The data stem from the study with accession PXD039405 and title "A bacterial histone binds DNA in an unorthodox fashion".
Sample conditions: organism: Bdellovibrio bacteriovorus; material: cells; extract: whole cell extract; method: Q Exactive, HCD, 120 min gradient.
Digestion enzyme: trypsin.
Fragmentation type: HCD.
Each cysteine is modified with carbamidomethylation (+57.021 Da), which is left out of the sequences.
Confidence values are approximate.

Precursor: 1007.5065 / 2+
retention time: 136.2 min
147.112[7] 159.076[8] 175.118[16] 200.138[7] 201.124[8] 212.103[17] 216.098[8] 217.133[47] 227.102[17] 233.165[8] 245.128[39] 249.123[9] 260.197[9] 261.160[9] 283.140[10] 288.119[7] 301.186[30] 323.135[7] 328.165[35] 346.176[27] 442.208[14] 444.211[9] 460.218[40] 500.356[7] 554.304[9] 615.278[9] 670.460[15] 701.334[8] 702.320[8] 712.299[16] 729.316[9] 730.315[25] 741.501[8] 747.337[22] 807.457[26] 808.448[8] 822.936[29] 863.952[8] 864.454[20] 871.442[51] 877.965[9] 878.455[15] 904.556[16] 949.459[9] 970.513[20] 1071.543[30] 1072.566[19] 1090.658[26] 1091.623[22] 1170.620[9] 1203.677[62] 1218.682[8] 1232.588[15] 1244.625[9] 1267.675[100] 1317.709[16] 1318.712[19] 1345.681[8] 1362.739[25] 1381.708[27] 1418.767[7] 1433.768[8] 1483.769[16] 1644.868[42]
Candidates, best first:
  TGEPFTNPVTVGIM(ox)YMLK, probability 0.90
  TGEPFTNPVTVGIMYM(ox)LK, probability 0.05
Same sequence; the site is what is uncertain.
Formula: C91H144N20O27S2
Precursor error: +1.7 ppm
Protein: DNA-directed RNA polymerase subunit beta (rpoB, Q6MJ09)
Organism: Bdellovibrio bacteriovorus
Fragment ions (best match):
147.112 → y1+
260.197 → y2+
554.304 → y4+
701.334 → y5+
871.442 → y7+
970.513 → y8+
1071.543 → y9+
1170.620 → y10+
1267.675 → y11+
1381.708 → y12+
863.952 → y15++
159.076 → b2+
288.119 → b3+
747.337 → b7+
1203.677 → y11-CH4SO+
1418.767 → y13-CH4SO+
615.278 → b6-H2O+
729.316 → b7-H2O+
730.315 → b7-NH3+
328.165 → PFT-H2O internal
346.176 → PFT internal
460.218 → PFTN internal